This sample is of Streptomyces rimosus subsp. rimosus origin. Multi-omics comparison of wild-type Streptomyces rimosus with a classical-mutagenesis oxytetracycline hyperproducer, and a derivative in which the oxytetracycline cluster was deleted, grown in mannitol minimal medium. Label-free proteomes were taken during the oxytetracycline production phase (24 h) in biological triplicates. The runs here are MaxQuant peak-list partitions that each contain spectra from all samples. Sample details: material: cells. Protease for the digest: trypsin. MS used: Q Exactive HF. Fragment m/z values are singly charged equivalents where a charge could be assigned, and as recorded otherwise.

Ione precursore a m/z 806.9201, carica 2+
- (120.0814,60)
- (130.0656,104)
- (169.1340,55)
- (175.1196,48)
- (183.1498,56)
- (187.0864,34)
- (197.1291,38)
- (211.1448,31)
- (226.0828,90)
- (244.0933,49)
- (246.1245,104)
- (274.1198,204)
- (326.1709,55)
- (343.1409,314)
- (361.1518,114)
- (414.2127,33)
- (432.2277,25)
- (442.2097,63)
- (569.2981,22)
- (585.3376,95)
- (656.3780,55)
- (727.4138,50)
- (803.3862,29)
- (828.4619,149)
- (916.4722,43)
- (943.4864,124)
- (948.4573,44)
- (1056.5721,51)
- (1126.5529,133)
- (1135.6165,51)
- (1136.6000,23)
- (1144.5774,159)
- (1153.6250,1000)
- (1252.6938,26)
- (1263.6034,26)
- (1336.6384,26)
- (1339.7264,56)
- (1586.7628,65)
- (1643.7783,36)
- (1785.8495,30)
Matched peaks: [(169.1340, "VP-28 internal"), (175.1196, "y1"), (183.1498, "PL-28 internal"), (197.1291, "VP internal"), (211.1448, "PL internal"), (246.1245, "a2"), (274.1198, "b2"), (326.1709, "PLD internal"), (343.1409, "b3-18"), (361.1518, "b3"), (442.2097, "b4-18"), (569.2981, "PLDTAA internal"), (585.3376, "y5"), (656.3780, "y6"), (727.4138, "y7"), (828.4619, "y8"), (943.4864, "y9"), (1056.5721, "y10"), (1135.6165, "y11-18"), (1136.6000, "y11-17"), (1153.6250, "y11"), (1252.6938, "y12"), (1339.7264, "y13")]
Interpretation: SWSVPLDTAAPELAR
Chance of being right: 99%
Competing matches: none
Chemical formula: C72H113N19O23
Calculated monoisotopic mass: 1611.8257 Da
Explained intensity: 74%
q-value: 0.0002
Protein match: NADH dehydrogenase (ndh, A0ABY3YU93)
Residues: 425-439
Taxon: Streptomyces rimosus
Neutral mass: 1611.826 Da
Order not shown by the fragments: S1-W2, P11-A14